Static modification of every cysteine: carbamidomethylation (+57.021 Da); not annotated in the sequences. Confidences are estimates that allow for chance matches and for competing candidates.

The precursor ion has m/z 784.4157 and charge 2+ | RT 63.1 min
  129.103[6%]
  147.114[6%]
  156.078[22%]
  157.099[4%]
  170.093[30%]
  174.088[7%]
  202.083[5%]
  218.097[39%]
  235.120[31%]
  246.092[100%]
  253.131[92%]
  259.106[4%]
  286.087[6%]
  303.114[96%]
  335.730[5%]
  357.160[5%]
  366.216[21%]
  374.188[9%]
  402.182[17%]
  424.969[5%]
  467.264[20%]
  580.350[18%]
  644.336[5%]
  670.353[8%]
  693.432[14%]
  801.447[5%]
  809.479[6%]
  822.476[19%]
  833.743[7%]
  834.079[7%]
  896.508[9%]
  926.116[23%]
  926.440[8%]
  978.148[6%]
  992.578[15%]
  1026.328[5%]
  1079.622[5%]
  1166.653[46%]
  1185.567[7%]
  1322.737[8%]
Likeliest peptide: NMGVSSGLELITLPH, 0.80; else NMGVSSGLELLTLPH, 0.15
Neutral mass: 1566.817 Da
Assignments for the leading candidate: 246.09: b2, 303.11: b3, 253.13: y2, 1166.65: y11, 218.10: a2, 235.12: y2-H2O, 156.08: y1, 366.22: y3, 467.26: y4, 822.48: y7, 580.35: y5, 402.18: b4, 992.58: y9, 693.43: y6, 374.19: a4, 1322.74: y13, 129.10: int. GV-CO, 286.09: b3-NH3, 1079.62: y10, 157.10: int. GV

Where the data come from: Species of origin: Homo sapiens. Which fragmentation method? HCD.